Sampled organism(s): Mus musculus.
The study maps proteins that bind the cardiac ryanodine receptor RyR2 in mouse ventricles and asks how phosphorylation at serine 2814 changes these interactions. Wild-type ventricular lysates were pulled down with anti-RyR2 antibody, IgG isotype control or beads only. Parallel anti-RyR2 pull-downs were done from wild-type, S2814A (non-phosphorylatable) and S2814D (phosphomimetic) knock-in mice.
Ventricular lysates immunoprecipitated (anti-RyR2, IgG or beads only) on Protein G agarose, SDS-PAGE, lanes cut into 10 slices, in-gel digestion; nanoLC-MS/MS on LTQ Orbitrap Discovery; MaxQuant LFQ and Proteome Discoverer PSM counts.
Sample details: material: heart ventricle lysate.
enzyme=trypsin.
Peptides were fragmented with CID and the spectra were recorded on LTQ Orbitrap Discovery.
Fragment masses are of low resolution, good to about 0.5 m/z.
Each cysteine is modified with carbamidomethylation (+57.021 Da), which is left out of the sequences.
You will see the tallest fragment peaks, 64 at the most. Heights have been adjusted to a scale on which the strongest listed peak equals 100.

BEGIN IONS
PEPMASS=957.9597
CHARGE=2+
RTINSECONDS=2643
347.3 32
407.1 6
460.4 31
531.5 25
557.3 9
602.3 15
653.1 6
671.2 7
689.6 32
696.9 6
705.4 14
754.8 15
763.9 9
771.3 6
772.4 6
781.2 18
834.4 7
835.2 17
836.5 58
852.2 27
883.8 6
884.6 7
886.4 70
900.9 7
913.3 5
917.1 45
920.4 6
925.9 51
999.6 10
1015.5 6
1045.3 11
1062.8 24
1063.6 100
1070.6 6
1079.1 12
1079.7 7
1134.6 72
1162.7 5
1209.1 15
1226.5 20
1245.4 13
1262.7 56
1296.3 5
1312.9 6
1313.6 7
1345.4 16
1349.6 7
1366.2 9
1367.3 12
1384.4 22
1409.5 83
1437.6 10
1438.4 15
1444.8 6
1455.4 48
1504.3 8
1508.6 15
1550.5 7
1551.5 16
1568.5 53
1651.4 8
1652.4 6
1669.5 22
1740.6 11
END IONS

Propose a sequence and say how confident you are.
YNEVM(+15.99)QALNM(+15.99)SAALTAR
Certainty: confident, 99%
Runners-up: none found

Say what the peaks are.
1063.6 y10+, 1409.5 y13+, 1134.6 y11+, 836.5 y8+, 1262.7 y12+, 1568.5 b14+, 1455.4 b13+, 689.6 y7+, 347.3 y3+, 460.4 y4+, 852.2 b7+, 531.5 y5+, 1384.4 b12+, 1226.5 b10+, 781.2 b6+, 835.2 b7-NH3+, 1551.5 b14-NH3+, 754.8 y14++, 1508.6 y14+, 602.3 y6+, 705.4 y13++, 1740.6 b16+, 1437.6 b13-H2O+, 1313.6 b11+, 834.4 b7-H2O+, 653.1 b5+, 407.1 b3+

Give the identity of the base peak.
m/z: 1063.6 | Ion: y10+ | Description: the last 10 residues (LNMSAALTAR), charge 1+

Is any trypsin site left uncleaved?
The peptide contains none.

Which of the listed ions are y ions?
y3, y4, y5, y6, y7, y8, y10, y11, y12, y13 and y14.

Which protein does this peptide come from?
Ryanodine receptor 2 (Ryr2, E9Q401), residues 1943 to 1959.